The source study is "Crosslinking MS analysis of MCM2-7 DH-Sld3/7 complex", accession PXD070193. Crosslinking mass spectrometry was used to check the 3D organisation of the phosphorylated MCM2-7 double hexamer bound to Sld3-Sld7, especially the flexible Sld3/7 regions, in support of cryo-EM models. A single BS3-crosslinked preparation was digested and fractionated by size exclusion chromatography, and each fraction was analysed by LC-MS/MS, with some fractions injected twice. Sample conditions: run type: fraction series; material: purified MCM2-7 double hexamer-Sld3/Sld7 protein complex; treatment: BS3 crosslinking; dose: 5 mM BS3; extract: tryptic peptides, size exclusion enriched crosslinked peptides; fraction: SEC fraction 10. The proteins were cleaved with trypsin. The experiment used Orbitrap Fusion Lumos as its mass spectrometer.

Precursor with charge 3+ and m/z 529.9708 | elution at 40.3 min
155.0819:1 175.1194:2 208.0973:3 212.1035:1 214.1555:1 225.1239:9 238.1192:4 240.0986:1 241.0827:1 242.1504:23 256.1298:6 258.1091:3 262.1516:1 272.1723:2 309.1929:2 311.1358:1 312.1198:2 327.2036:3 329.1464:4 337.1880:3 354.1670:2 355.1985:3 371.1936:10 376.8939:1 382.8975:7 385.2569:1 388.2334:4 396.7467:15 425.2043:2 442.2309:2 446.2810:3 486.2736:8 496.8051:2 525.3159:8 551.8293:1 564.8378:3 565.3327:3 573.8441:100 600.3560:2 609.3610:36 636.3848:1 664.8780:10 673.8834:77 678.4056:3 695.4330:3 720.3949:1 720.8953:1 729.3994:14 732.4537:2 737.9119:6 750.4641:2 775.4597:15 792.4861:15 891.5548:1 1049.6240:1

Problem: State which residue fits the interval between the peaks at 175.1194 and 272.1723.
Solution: The gap equals 97.0529 and corresponds to proline (P), which has a residue mass of 97.0528.

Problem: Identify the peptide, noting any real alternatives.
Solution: LQEAPGTVPPGRLPR
Confidence: 99%

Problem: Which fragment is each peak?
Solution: 175.1194 is y1, 272.1723 is y2, 385.2569 is y3, 695.4330 is y6, 792.4861 is y7, 396.7467 is y7 2+, 891.5548 is y8, 446.2810 is y8 2+, 496.8051 is y9 2+, 1049.6240 is y10, 525.3159 is y10 2+, 573.8441 is y11 2+, 609.3610 is y12 2+, 673.8834 is y13 2+, 737.9119 is y14 2+, 242.1504 is b2, 371.1936 is b3, 442.2309 is b4, 678.4056 is y6-NH3, 775.4597 is y7-NH3, 388.2334 is y7-NH3 2+, 564.8378 is y11-H2O 2+, 565.3327 is y11-NH3 2+, 600.3560 is y12-H2O 2+, 664.8780 is y13-H2O 2+, 729.3994 is y14-NH3 2+, 225.1239 is b2-NH3, 354.1670 is b3-NH3, 425.2043 is b4-NH3, 214.1555 is a2, 155.0819 is internal-PG, 238.1192 is internal-PGT-H2O, 240.0986 is internal-QE-H2O, 256.1298 is internal-PGT, 258.1091 is internal-QE, 311.1358 is internal-QEA-H2O, 329.1464 is internal-QEA, 355.1985 is internal-PGTV

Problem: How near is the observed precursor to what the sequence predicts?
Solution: That is an error of +0.8 ppm, since the calculated m/z is 529.9704.